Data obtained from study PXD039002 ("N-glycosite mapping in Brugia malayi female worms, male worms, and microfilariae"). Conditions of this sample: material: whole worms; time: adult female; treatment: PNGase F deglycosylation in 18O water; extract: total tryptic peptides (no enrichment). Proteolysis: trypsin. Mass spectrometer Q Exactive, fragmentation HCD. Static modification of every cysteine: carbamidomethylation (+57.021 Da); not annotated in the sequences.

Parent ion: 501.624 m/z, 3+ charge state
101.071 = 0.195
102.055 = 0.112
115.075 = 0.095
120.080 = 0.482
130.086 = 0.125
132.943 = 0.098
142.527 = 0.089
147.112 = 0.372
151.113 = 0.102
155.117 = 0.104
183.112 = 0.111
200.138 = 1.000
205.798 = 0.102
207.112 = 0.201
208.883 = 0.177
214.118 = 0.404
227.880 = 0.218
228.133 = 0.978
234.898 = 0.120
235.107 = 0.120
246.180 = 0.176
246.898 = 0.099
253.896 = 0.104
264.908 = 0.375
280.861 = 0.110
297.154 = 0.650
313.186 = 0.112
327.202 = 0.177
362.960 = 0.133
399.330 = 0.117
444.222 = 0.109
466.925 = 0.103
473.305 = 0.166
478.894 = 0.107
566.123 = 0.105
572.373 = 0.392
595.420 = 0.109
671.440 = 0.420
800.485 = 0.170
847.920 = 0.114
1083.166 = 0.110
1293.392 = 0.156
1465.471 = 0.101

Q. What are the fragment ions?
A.
* 147.112 = y1
* 246.180 = y2
* 473.305 = y4
* 572.373 = y5
* 671.440 = y6
* 800.485 = y7
* 228.133 = b2
* 130.086 = y1-NH3
* 297.154 = b3-H2O
* 444.222 = b4-H2O
* 200.138 = a2
* 207.112 = internal-SF-CO
* 214.118 = internal-VN
* 235.107 = internal-SF
* 313.186 = internal-VVN
* 327.202 = internal-VNI
* 101.071 = immonium Q
* 102.055 = immonium E
* 120.080 = immonium F

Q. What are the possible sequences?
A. NLSFLQEVVNIVK
Est. probability: 0.99

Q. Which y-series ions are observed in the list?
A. y1, y2, y4, y5, y6 and y7.

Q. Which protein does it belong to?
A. Pyridoxal kinase (Bma-pdxk-1, A0A4E9FG83), residues 103 to 115.

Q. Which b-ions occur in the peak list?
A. b2.